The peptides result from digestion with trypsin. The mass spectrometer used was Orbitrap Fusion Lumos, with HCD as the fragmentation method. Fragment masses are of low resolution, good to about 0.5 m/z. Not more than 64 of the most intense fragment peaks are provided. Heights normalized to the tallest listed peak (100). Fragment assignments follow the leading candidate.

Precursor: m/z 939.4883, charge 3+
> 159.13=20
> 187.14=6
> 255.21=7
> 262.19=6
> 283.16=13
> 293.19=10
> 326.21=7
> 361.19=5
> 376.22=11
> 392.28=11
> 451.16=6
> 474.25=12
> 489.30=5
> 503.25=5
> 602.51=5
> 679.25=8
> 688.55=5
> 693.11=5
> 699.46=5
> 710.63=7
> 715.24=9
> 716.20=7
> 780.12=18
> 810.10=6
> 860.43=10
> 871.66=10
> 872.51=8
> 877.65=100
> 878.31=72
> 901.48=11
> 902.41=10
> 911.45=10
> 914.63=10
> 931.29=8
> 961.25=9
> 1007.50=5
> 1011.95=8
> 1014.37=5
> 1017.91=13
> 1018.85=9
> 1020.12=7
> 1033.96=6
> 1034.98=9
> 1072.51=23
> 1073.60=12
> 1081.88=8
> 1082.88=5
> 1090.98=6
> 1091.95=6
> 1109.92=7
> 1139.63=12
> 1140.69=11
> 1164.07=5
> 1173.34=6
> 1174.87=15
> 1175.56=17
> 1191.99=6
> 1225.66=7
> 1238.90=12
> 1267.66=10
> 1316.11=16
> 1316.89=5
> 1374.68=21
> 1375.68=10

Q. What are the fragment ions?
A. 262.19: y2 +DK, 376.22: y3 +N, 489.30: y4 +I, 715.24: y6 +LL, 1072.51: y9 +PME, 911.45: y16 2+, 961.25: y17 2+ +V, 1017.91: y18 2+ +I, 1081.88: y19 2+ +E, 1174.87: y21 2+ +AN, 1238.90: y22 2+ +Q, 1316.11: y24 2+ +PG, 877.65: y24 3+, 187.14: b2 +SV, 392.28: b8 2+, 451.16: b5-H2O, 878.31: b9-H2O, 159.13: a2, 1073.60: y9 13C

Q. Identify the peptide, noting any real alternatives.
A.
#1 SVPGQANEIVLLEAGHEPMELLINDK (confident)